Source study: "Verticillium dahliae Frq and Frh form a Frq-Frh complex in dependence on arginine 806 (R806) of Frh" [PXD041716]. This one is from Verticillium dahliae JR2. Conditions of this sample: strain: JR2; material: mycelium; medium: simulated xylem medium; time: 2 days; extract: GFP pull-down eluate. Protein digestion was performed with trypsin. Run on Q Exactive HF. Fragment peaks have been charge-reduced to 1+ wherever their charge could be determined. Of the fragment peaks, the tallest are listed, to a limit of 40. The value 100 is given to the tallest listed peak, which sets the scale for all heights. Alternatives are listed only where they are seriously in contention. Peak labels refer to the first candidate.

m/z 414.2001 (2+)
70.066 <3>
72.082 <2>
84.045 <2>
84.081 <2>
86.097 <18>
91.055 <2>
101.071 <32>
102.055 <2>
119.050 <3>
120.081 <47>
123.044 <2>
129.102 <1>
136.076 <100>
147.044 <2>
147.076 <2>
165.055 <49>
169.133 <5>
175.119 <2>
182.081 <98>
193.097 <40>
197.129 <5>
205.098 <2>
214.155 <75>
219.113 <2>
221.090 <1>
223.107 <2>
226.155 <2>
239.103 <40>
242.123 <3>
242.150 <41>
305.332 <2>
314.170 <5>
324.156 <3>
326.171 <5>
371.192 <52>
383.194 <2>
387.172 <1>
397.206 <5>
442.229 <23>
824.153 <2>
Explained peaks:
182.081  y1 +Y
239.103  y2 +G
242.150  b2 +(+57.02)-AL
371.192  b3 +E
442.229  b4 +A
221.090  y2-18
101.071  a1
214.155  a2
205.098  int(FG)
219.113  int(AF)
314.170  int(LEA)
84.045  immonium E-18
86.097  immonium L/I
102.055  immonium E
120.081  immonium F
136.076  immonium Y
Matches:
1. (+57.02)-ALEAFGY, probability 70%
Neutral mass: 826.386 Da